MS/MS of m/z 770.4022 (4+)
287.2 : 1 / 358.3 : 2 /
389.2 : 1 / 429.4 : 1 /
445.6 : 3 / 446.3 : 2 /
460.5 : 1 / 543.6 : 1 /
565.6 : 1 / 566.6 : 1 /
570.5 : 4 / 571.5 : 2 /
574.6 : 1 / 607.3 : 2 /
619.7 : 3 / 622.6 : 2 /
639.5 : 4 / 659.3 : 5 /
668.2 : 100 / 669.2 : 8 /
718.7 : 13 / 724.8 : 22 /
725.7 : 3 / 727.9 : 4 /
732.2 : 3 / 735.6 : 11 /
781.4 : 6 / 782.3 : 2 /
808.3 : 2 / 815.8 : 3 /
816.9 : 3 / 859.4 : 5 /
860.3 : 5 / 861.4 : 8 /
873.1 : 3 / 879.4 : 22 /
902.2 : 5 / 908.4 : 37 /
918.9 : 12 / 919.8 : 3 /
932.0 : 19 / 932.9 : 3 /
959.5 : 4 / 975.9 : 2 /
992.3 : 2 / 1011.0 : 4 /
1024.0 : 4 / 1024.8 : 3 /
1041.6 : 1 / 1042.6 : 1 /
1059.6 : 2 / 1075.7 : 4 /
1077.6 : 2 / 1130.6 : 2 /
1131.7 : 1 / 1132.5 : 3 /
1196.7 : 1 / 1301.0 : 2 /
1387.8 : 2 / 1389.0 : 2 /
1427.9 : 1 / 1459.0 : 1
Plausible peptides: {"DGNASGTTLLEALDC(cam)ILPPTRPTDK(cam)PLR": "40%", "DGNASGTTLLEALDC(cam)ILPPTRPTD(cam)KPLR": "25%", "something else": "35%"}
The site of the modification is ambiguous.
Precursor neutral mass: 3077.580 Da
Ions assigned under the best match: 570.5 = y(4), 571.5 = y(4) iso1, 724.8 = y(12)++, 918.9 = y(15)++

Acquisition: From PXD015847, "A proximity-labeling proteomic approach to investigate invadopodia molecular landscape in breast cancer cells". The analysed material came from Homo sapiens. Recorded for this sample: strain: MDA-MB-231; material: cells; extract: avidin pulldown of biotinylated proteins. Digested with trypsin. Recorded on LTQ Orbitrap Velos. Fragment masses are of low resolution, good to about 0.5 m/z.